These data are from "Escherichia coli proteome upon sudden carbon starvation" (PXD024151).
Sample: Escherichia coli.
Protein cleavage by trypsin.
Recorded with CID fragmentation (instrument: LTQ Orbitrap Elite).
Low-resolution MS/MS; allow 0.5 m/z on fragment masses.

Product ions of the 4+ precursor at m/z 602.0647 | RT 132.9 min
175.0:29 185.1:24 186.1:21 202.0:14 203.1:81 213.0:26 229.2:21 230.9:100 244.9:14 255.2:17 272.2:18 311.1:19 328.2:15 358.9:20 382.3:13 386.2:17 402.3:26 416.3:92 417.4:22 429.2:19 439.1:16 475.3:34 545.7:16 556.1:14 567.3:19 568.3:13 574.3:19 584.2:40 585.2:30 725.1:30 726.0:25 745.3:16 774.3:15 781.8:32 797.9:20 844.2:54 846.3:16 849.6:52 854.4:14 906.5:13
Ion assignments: y4 = 402.3 | y9 = 849.6 | y14 2+ = 725.1 | y15 2+ = 781.8 | b2 = 230.9 | b4 = 475.3 | b7 = 745.3 | b8 = 844.2 | b2-H2O = 213.0 | b3-H2O = 328.2 | a2 = 203.1
Proposed sequence: TEDEAKAVLDELNKGGDFAALAK
Estimated confidence: 90%
Mods: none | Calculated mass: 2404.2122 Da | Precursor error: +7.3 ppm | Cleavages seen: 7 of 22 | Taxon: Escherichia coli | Residues whose order the peaks leave open: T1-E2, D3-E4, A5-A7, D10-K14, G15-A19, A20-K23